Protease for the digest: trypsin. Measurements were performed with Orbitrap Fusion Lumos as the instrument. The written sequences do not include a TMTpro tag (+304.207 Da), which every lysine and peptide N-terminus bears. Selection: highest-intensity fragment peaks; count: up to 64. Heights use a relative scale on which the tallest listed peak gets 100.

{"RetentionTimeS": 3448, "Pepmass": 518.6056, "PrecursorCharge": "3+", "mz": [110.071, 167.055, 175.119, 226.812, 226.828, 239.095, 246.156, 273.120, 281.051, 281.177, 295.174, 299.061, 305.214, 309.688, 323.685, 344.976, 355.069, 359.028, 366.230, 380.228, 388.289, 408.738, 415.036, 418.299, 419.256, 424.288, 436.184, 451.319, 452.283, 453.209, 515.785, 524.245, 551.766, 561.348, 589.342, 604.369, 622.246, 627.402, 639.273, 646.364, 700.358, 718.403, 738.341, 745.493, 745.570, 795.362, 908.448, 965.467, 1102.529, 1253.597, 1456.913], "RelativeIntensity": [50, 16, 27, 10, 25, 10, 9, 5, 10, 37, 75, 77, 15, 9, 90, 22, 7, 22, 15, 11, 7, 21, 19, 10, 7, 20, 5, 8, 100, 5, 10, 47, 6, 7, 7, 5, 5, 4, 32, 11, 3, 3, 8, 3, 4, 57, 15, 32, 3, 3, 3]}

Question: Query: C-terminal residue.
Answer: The residue is arginine (R).

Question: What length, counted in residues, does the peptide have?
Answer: 11 residues.

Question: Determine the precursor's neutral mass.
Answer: 1552.795 Da [(m/z − 1.00728) × 3].

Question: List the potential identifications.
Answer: FHGLGVDAYDR, 99%

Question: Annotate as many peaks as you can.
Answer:
imm H	110.071
y1	175.119
y2-NH3	273.120
b2^2	295.174
intact tag	305.214
b3^2	323.685
b4^2	380.228
b5^2	408.738
a1	424.288
y3-NH3	436.184
b1	452.283
y3	453.209
b7^2	515.785
y4	524.245
y10^2	551.766
a2	561.348
b2	589.342
y5-NH3	622.246
y5	639.273
b3	646.364
y6	738.341
y7	795.362
y8	908.448
y9	965.467
y10	1102.529

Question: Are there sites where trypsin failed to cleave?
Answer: Zero missed sites.

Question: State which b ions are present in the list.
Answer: b1, b2, b3, b4, b5 and b7.